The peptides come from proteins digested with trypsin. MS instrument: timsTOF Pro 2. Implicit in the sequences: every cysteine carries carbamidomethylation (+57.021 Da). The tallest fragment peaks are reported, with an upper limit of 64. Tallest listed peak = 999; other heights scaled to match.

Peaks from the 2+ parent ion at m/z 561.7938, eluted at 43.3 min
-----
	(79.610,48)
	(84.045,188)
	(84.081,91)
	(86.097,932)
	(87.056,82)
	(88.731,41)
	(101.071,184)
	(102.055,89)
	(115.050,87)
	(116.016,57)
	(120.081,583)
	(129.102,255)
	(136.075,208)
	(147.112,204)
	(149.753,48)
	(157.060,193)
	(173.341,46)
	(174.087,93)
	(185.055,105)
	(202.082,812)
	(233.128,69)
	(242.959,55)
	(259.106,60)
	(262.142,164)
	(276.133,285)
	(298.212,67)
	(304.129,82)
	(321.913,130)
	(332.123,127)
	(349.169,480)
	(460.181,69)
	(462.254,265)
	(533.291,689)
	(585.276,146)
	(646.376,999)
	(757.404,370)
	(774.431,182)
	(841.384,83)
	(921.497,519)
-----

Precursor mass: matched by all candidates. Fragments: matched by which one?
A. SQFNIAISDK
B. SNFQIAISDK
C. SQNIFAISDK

Candidate B.

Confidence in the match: confident
Assigned peaks: imm(Q-NH3) = 84.045, imm(K-NH3) = 84.081, imm(L/I) = 86.097, imm(N) = 87.056, imm(Q) = 101.071, imm(F) = 120.081, y1-H2O = 129.102, y1 = 147.112, a2 = 174.087, b2-NH3 = 185.055, b2 = 202.082, y2 = 262.142, internal FQ = 276.133, internal IAI = 298.212, b3-NH3 = 332.123, y3 = 349.169, b4-NH3 = 460.181, y4 = 462.254, y5 = 533.291, y6 = 646.376, y7-NH3 = 757.404, y7 = 774.431, y8 = 921.497